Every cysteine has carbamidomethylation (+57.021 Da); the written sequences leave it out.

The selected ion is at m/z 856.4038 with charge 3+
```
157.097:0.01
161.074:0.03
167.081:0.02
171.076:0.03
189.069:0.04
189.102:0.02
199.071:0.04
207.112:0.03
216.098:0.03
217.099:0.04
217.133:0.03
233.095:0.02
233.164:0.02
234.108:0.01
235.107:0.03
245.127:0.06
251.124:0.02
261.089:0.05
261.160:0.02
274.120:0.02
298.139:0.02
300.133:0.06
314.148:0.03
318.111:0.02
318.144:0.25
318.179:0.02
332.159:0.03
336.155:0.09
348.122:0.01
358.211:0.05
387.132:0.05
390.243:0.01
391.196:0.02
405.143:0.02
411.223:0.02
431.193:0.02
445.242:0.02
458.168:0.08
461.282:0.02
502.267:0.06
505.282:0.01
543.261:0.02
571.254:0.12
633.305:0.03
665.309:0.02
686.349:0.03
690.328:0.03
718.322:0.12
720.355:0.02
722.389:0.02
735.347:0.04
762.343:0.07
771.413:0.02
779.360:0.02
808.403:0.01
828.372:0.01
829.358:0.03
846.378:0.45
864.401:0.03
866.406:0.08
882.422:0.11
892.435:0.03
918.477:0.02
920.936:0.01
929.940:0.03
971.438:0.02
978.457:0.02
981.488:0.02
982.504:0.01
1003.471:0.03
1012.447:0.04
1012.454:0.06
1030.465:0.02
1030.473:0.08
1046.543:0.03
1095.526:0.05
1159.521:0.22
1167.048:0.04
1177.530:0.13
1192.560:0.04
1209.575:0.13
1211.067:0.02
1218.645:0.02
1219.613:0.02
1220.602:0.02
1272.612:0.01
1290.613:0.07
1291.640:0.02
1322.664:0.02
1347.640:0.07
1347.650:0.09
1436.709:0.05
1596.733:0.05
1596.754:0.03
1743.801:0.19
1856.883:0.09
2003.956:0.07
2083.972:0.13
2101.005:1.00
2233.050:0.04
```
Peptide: CPEAIFQPSFLGIESSGIHETTF (confidence 90%)
Mods: only the fixed ones; Elemental formula: C116H171N27O37S; Calculated mass: 2566.2050 Da; Bond coverage: 10 of 22; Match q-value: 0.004; Organism: Homo sapiens; Measured neutral mass: 2566.190 Da; Specificity: one end was not made by the enzyme; Order taken from the database: C1-E3, P8-S9, I13-E14, S15-F23
Matched peaks: y9 at 978.457; y11 at 1220.602; b3 at 387.132; b4 at 458.168; b5 at 571.254; b6 at 718.322; b7 at 846.378; b9 at 1030.465; b10 at 1177.530; b11 at 1290.613; b12 at 1347.640; b7-18 at 828.372; b7-17 at 829.358; b9-18 at 1012.454; b10-18 at 1159.521; b11-18 at 1272.612; b22-18(2+) at 1192.560; a5 at 543.261; a6 at 690.328; int(PEA) at 298.139; int(PSF-18) at 314.148; int(FLG) at 318.179; int(PSF) at 332.159; int(PEAI) at 411.223; int(PSFL) at 445.242; int(PSFLG) at 502.267; int(PEAIFQ) at 686.349

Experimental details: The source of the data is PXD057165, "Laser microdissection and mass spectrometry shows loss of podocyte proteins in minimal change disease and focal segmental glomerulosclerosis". The sample material stems from Homo sapiens. Sample conditions: material: kidney glomeruli (laser-microdissected, FFPE biopsy); clinical group: membranous nephropathy. Proteolysis: trypsin. Data acquired on Q Exactive.